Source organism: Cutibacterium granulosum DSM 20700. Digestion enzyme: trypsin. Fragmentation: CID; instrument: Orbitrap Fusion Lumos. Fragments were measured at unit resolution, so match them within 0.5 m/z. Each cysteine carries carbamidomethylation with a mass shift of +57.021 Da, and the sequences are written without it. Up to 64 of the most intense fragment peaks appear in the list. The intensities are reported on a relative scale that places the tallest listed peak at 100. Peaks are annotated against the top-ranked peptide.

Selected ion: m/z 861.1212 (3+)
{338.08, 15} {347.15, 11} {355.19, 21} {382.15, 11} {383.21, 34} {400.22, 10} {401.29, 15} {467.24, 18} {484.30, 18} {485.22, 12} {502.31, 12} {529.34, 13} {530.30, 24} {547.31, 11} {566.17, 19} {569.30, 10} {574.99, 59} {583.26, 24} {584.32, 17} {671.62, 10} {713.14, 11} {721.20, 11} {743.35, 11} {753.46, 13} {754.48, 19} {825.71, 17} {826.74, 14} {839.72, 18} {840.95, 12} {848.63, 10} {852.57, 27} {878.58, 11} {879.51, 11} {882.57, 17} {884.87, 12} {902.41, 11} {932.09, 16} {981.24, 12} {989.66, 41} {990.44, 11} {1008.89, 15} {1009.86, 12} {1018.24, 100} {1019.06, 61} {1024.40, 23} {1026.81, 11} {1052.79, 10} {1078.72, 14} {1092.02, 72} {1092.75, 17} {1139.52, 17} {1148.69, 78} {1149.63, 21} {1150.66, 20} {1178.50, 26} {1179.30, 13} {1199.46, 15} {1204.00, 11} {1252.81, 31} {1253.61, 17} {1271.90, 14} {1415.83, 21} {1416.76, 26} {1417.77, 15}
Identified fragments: 347.15 = y3 +GDR; 484.30 = y4 +H; 583.26 = y5 +V; 753.46 = y7 +GI; 1148.69 = y11; 574.99 = y11++; 713.14 = y13++ +LY; 884.87 = y16++ +DLD; 989.66 = y18++ +PL; 1018.24 = y19++ +G; 1092.02 = y20++ +F; 400.22 = b4; 547.31 = b5 +F; 467.24 = y4-NH3; 383.21 = b4-NH3; 529.34 = b5-H2O; 530.30 = b5-NH3; 1149.63 = y11 M+1
Leading candidate: QGTIFGPLDLDLYPGQLGIVHGDR [99%]
Calculated monoisotopic mass: 2580.3336 Da; Bond coverage: 10 of 23; Protein: UbiD family decarboxylase (H641_01473, U1GJ90); Position in protein: 17-40; Organism: Cutibacterium granulosum; Neutral mass: 2580.342 Da